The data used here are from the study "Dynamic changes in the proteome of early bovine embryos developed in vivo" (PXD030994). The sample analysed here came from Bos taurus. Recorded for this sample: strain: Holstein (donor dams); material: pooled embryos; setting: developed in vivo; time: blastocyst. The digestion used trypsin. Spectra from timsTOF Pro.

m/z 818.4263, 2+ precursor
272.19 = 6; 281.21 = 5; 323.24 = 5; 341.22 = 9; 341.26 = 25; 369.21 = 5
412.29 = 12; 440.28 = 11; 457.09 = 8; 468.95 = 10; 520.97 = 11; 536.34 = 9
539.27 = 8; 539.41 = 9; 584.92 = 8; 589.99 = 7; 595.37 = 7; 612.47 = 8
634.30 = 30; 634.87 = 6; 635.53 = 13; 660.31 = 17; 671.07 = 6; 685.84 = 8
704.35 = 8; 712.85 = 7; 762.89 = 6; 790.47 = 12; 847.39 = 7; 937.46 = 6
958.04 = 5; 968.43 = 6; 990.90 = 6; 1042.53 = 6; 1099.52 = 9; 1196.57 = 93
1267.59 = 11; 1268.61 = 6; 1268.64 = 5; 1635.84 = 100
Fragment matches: 660.31 = y6, 1099.52 = y11, 1196.57 = y12, 1267.59 = y13, 634.30 = y13++, 440.28 = b5, 790.47 = b9, 412.29 = a5, 1635.84 = p
Peptide: LVGVAPGPVGEPVDSDK (0.90)
Modifications: none
Calculated mass: 1634.8516 Da
Cleavages seen: 5 of 16
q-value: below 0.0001
Protein match: Cysteine--tRNA ligase, mitochondrial (CARS2, Q2KIF8)
Precursor neutral mass: 1634.838 Da
Order not fixed by the main ion series: L1-V4, G7-V9, G10-E11, P12-K17